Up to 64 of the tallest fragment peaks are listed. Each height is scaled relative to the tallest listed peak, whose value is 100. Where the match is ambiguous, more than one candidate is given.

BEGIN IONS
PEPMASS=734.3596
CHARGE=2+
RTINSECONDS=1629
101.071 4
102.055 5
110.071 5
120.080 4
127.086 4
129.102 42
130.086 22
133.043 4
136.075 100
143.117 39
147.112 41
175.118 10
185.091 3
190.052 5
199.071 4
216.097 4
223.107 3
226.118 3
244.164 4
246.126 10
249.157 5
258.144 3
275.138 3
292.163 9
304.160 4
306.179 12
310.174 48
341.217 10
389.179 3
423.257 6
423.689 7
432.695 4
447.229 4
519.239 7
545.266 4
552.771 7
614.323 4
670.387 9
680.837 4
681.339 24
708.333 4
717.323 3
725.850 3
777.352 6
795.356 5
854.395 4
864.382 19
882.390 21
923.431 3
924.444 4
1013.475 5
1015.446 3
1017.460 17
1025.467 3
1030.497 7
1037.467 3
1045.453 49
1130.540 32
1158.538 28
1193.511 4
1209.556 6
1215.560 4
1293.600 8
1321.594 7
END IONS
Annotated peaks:
147.112: y1 +K
310.174: y2 +Y
423.257: y3 +I
545.266: b4
708.333: b5 +Y
795.356: b6 +S
882.390: b7 +S
1045.453: b8 +Y
1158.538: b9 +I
1321.594: b10 +Y
129.102: y1-H2O
130.086: y1-NH3
292.163: y2-H2O
1293.600: y10-H2O
777.352: b6-H2O
389.179: b6-H2O²⁺
864.382: b7-H2O
432.695: b7-H2O²⁺
854.395: a7
1017.460: a8
1130.540: a9
725.850: parent-NH3²⁺
136.075: immonium Y
Possible sequences: {"RTE[Carbamidomethyl]TYSSYIYK": "about even, 55%", "[Carbamidomethyl]-RTETYSSYIYK": "less likely, 5%"}
The doubt is over which residue is modified.

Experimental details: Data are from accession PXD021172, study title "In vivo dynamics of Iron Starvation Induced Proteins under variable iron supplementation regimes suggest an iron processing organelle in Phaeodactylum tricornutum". The analysed material came from Phaeodactylum tricornutum. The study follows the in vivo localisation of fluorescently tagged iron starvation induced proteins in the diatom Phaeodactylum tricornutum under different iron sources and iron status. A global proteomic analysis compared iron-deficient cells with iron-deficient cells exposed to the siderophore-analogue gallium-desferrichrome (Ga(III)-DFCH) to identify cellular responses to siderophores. Sample conditions: material: cells. Digestion: trypsin. Note that the instrument was Q Exactive Plus.